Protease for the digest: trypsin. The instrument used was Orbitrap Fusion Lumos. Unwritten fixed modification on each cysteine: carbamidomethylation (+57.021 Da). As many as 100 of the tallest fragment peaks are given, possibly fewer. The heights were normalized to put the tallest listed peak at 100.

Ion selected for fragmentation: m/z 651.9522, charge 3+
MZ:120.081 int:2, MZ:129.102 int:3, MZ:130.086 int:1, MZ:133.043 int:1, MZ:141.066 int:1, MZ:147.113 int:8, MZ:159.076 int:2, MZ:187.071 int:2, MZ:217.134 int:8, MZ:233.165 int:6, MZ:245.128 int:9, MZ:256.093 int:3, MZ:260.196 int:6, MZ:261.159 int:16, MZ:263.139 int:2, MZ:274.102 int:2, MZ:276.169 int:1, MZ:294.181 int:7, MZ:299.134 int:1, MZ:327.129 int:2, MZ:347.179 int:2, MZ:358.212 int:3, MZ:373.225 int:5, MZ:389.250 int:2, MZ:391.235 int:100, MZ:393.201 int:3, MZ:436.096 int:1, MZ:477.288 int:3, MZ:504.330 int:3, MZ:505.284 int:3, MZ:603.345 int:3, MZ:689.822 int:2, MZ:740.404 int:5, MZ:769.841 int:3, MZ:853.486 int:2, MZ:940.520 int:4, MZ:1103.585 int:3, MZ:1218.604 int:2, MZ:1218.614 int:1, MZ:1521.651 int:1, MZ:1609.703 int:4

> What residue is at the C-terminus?
R, arginine.

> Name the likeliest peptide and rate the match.
ADSAACCDYSLHVDITR
ID confidence: 0.99

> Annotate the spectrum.
740.40 is y6, 940.52 is y8, 1609.70 is y13, 256.09 is b3-18, 769.84 is y12^2, 1103.59 is y9, 603.35 is y5, 689.82 is y11^2, 187.07 is b2, 389.25 is y3, 159.08 is a2, 853.49 is y7, 274.10 is b3, 327.13 is b4-18, 1521.65 is y12-17, 276.17 is y2, 133.04 is imm(C(cam)), 1218.61 is y10

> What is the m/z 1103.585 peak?
What appears at m/z 1103.585 is y9, namely the last 9 residues (YSLHVDITR), charge 1+.

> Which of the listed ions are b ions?
b2 and b3.

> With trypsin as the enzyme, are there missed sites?
None present.